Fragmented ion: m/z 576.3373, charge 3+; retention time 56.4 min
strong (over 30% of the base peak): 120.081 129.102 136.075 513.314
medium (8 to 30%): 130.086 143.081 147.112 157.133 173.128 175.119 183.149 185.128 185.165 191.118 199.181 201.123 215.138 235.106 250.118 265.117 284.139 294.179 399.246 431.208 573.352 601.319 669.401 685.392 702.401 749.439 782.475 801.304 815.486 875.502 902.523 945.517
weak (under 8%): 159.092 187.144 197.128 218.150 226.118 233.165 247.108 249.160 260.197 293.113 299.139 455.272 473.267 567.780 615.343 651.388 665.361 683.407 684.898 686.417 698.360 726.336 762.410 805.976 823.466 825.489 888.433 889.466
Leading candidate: AASKKEPLSLEELLAK
Estimated confidence: high
PTMs: none; Chemical formula: C77H135N19O25; Theoretical neutral mass: 1725.9877 Da; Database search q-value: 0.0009; Protein match: Probable ATP-dependent RNA helicase DDX23 (100117972, A0A7M7LLK9); Residues whose order the peaks leave open: K5-E6, P7-L8, E12-L14
Peak annotations:
m/z 129.10: y1-H2O
m/z 130.09: y1-NH3
m/z 143.08: b2
m/z 147.11: y1
m/z 201.12: y2-NH3
m/z 218.15: y2
m/z 399.25: y7-H2O^2
m/z 473.27: int. SKKE
m/z 573.35: y5
m/z 615.34: b6
m/z 685.39: y12^2
m/z 702.40: y6
m/z 749.44: y13^2
m/z 815.49: y7
m/z 825.49: b8
m/z 902.52: y8

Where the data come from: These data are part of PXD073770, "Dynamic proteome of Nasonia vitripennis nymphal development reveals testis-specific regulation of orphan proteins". Sample origin: Nasonia vitripennis. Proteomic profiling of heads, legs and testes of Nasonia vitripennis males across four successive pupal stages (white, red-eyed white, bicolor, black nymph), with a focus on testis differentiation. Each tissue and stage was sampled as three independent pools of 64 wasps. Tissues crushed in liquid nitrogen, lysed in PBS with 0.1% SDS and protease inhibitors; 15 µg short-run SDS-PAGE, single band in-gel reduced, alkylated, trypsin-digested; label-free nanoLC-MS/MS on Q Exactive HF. The protease here was trypsin. Instrument of acquisition: Q Exactive HF.